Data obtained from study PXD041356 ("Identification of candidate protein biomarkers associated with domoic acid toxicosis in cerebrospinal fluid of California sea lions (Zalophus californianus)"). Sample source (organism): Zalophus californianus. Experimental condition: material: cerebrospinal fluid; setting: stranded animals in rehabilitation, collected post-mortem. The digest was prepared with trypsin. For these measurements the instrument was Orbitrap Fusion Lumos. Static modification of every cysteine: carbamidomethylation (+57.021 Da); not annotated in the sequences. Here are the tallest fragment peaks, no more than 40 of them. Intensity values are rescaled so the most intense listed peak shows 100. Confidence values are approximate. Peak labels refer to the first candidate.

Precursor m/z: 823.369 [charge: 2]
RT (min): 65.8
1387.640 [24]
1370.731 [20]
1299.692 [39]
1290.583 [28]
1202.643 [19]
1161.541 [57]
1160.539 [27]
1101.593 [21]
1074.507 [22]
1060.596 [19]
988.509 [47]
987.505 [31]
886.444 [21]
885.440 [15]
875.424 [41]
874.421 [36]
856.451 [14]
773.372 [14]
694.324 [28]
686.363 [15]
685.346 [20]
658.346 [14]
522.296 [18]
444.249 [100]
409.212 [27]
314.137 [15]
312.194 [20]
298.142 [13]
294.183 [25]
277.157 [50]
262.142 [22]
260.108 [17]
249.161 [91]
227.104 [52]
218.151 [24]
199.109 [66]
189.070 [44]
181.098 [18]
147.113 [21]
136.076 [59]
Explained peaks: y1 +K at 147.113 | y2 +D at 262.142 | y3 +F at 409.212 | y4 +L at 522.296 | y7 +AEY at 885.440 | y10 +SGM at 1160.539 | b2 +MG at 189.070 | b3 +A at 260.108 | internal-APE at 298.142 | internal-PES at 314.137 | immonium Y at 136.076
Interpretation: MGAPESGMAEYLFDK
Estimated confidence: confident, 99%
Alternatives: none found
PTMs: none; Molecular formula: C72H108N16O24S2; Calculated mass: 1644.7164 Da; Intensity explained: 22%; Bonds covered: 8 of 14; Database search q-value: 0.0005; Neutral mass: 1644.723 Da; Order not shown by the fragments: M1-G2, P4-E5, S6-M8, A9-Y11
Probable second peptide in the scan: YIAPTILTDVDPEAK [z=2] - y2 at 218.151 | b2 at 277.157 | y4 at 444.249 | y6 at 658.346 | y7 at 773.372 | y8 at 874.421 | y9 at 987.505 | b11 at 1202.643 | b12 at 1299.692